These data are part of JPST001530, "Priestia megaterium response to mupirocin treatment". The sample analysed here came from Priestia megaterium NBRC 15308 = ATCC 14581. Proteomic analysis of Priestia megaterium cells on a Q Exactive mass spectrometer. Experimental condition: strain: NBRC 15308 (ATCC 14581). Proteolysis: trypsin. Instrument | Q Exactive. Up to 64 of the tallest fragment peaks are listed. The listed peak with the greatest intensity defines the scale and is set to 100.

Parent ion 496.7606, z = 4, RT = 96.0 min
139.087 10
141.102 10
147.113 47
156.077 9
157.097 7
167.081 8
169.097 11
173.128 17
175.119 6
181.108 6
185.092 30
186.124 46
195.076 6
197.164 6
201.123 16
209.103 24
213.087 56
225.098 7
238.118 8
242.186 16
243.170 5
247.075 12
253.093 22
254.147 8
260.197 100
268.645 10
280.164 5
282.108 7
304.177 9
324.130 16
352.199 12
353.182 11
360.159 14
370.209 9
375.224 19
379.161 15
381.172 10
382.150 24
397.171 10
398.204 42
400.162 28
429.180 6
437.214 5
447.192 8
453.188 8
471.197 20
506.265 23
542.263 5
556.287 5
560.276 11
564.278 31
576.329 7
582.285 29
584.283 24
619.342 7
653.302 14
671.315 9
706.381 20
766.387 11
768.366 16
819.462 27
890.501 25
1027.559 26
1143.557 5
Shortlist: {"GKPDPSIFDHALSLMDLK": "very high"}
Modifications: none
Molecular formula: C89H142N22O27S
Theoretical neutral mass: 1983.0135 Da
Mass error: -0.1 ppm
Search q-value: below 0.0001
Order not shown by the fragments: G1-K2, P3-D4, P5-S6, I7-D9, S13-L14
Matched peaks:
y1 +K 147.113
y2 +L 260.197
y3 +D 375.224
y4 +M 506.265
y6 +SL 706.381
y7 +L 819.462
y8 +A 890.501
y9 +H 1027.559
b2 +GK 186.124
b4 +PD 398.204
b6 +PS 582.285
y2-H2O 242.186
y2-NH3 243.170
b2-NH3 169.097
b4-NH3 381.172
b6-H2O 564.278
a4 370.209
internal PS-CO 157.097
internal PS-H2O 167.081
internal SI-CO 173.128
internal HA-CO 181.108
internal PS 185.092
internal SI 201.123
internal HA 209.103
internal PD 213.087
internal DH-CO 225.098
internal MD 247.075
internal DH 253.093
internal DHA 324.130
internal LMD 360.159
internal PDPS 397.171
internal FDH 400.162
internal DHAL 437.214
internal SLMD 447.192
internal FDHA 471.197